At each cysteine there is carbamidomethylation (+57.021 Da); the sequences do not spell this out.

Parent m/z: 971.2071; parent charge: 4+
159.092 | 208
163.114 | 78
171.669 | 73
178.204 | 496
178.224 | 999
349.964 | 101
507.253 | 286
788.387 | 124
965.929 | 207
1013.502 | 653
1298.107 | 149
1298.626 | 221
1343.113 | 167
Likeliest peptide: LDK[GG]PCPAYVEPMTVVCHLEGSGQWPQDAEAVQR (toss-up, 60%)
Neutral mass: 3880.799 Da
Ion assignments: 1013.502 is y9, 507.253 is y9++, 159.092 is W immonium, 1298.107 is y23++, 788.387 is y7

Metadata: This one is from Homo sapiens. Proteolysis: trypsin. Precursors were fragmented using HCD; instrument: Orbitrap Fusion Lumos.